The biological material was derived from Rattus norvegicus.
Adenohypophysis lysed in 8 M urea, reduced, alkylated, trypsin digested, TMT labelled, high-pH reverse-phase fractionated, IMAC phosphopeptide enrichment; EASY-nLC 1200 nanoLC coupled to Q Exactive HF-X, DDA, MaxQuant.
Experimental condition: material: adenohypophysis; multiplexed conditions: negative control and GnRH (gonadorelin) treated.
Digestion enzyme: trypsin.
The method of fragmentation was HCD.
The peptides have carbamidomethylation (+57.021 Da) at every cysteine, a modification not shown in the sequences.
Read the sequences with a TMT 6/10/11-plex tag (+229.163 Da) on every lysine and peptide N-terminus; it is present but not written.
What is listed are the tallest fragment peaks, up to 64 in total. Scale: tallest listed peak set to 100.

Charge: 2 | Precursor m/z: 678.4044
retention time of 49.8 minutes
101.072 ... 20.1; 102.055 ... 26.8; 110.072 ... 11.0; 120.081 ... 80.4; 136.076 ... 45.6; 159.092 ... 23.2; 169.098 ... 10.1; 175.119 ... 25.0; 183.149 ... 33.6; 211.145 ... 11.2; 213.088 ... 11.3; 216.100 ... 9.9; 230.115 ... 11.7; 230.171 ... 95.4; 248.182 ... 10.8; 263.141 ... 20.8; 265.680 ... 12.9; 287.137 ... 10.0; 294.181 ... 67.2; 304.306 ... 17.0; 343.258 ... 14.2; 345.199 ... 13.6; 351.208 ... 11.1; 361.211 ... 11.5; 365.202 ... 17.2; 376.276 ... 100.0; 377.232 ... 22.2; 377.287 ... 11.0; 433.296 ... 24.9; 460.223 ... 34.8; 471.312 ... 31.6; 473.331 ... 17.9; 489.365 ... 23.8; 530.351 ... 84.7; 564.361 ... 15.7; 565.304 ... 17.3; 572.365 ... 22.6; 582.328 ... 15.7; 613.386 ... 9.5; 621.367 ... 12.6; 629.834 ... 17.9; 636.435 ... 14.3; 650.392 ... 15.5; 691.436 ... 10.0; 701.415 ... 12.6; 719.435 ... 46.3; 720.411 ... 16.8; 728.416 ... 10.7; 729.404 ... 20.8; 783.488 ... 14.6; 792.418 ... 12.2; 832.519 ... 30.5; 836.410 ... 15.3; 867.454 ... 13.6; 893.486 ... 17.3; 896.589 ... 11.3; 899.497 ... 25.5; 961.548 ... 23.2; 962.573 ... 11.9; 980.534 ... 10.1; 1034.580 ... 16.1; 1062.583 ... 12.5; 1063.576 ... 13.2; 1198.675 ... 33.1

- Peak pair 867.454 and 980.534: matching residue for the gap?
  Between the peaks lies a gap of 113.080, matching leucine or isoleucine (L/I), for which the residue mass is 113.084.

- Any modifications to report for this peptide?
  No, none to report.

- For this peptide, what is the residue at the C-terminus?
  That is lysine (K).

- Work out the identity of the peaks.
  120.081 immonium F | 230.171 tag ion | 345.199 b1 | 376.276 y1 | 460.223 b2 | 489.365 y2 | 636.435 y3 | 783.488 y4 | 867.454 b5 | 896.589 y5 | 980.534 b6

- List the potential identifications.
  #1 DDLFFLK 99%

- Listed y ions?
  y1, y2, y3, y4 and y5.

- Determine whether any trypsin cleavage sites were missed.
  None were missed.

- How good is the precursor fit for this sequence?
  We calculate m/z 678.4024, so the error is +3.0 ppm.

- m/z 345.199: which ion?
  For m/z 345.199, the assignment is b1: the first residue (D), charge 1+.